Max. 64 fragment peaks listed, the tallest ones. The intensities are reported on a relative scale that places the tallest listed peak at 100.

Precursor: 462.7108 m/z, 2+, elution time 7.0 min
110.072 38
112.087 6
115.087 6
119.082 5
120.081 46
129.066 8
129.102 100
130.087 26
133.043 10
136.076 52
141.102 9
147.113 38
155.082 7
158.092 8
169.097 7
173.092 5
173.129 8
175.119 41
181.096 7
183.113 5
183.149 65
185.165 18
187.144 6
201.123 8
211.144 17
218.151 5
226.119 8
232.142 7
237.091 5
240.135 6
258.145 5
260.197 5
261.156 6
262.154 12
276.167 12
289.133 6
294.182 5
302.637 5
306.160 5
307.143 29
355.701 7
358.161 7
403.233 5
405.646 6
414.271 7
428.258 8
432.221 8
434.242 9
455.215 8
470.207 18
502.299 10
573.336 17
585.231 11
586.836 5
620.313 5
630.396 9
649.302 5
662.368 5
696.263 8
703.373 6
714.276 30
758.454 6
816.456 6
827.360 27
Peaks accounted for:
y1: 147.113
y2: 307.143
y3: 470.207
y4: 585.231
y5: 714.276
y6: 827.360
b2: 211.144
b4: 455.215
y1-H2O: 129.102
y1-NH3: 130.087
y2-H2O: 289.133
y5-H2O: 696.263
a2: 183.149
int(LED): 358.161
imm. C(cam): 133.043
imm. Y: 136.076
Possible peptides:
1. PLEDYC(+57.02)K (confidence 99%)
Modifications: carbamidomethylation on C6 | Formula: C40H61N9O14S | Precursor mass error: +1.3 ppm | Intensity explained: 50% | Backbone bonds with an ion: 6 of 6 | Protein's organism: Brachypodium distachyon | Neutral mass: 923.407 Da | Cleavage: one end was not made by the enzyme | Order not fixed by the main ion series: none

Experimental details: The analysed material came from Brachypodium distachyon. Sample conditions: material: leaf; health: healthy; extract: co-immunoprecipitation eluate, in-gel trypsin digest. The protease used was trypsin. The measurements used Q Exactive HF as the mass spectrometer and HCD for fragmentation.